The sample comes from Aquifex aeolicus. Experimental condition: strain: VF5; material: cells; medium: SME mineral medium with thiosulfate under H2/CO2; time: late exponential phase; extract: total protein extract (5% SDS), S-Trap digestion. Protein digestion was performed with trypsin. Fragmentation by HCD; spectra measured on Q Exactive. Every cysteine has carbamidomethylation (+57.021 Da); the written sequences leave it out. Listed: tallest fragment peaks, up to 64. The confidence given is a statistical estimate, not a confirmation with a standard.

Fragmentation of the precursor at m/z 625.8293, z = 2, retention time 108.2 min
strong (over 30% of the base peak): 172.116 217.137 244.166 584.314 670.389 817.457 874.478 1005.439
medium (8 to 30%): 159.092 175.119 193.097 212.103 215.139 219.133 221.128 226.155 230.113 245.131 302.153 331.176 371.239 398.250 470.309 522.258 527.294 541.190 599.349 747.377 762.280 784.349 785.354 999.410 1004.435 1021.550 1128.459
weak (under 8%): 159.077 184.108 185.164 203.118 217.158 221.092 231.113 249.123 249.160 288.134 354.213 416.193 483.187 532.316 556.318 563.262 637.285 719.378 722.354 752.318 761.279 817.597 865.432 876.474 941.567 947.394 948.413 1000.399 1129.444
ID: AGTFGFAEVPVR (confidence 99%)
Theoretical neutral mass: 1249.6455 Da | Error: -1.2 ppm | Backbone bonds with an ion: 8 of 11 | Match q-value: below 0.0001 | Protein match: Cation efflux system (CzcB-like) (czcB2, O67350) | Protein positions: 264-275 | Protein's organism: Aquifex aeolicus | Residues the ladder does not order: A1-T3, P10-V11
Peak identities: 175.119 -> y1; 371.239 -> y3; 470.309 -> y4; 599.349 -> y5; 670.389 -> y6; 817.457 -> y7; 874.478 -> y8; 1021.550 -> y9; 230.113 -> b3; 354.213 -> y3-NH3; 212.103 -> b3-H2O; 416.193 -> b5-H2O; 563.262 -> b6-H2O
Probable second peptide in the scan: MIGYFDYDPK [z=2] - 244.166 -> y2; 245.131 -> b2; 302.153 -> b3; 522.258 -> y4; 637.285 -> y5; 784.349 -> y6; 1004.435 -> y8